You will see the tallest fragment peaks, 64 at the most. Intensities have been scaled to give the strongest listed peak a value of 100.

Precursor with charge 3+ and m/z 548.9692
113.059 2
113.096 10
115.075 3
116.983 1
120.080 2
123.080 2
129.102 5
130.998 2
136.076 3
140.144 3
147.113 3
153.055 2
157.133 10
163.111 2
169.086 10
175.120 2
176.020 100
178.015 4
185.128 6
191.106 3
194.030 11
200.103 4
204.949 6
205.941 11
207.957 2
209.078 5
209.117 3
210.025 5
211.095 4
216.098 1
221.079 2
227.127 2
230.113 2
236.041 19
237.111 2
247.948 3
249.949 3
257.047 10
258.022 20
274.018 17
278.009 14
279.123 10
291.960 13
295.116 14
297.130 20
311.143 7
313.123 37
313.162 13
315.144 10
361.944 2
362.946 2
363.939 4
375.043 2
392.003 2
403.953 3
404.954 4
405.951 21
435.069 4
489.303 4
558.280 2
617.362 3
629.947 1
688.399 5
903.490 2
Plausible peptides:
  LASSAQALSQAQTQLK (confidence 90%)
Modifications: none | Precursor mass error: +0.9 ppm | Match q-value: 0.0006 | Protein match: ATP synthase subunit b (atpF, Q31RF3) | Residues: 66-81 | Stretches of unproven order: L1-A2, S3-L8, S9-Q10, T13-L15
Identified fragments: 147.113 (y_1), 489.303 (y_4), 617.362 (y_5), 688.399 (y_6), 903.490 (y_8), 185.128 (b_2), 129.102 (y_1-H2O), 157.133 (a_2)

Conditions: Biological source: Synechococcus elongatus PCC 7942 = FACHB-805. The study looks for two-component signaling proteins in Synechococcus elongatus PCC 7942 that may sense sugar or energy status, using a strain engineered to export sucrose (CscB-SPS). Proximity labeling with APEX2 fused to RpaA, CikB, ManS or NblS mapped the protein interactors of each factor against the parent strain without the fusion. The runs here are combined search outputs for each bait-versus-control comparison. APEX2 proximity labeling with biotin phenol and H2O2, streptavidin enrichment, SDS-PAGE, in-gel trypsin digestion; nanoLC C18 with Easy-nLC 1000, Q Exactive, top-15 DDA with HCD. Sample details: strain: PCC 7942; material: cells; genotype: sucrose export strain (CscB-SPS); extract: streptavidin-enriched biotinylated proteins; comparison: NblS-APEX2 bait versus parent strain without fusion. Proteins were proteolysed with trypsin. Data were collected on Q Exactive. Note that fragments of known charge are reported as if singly charged.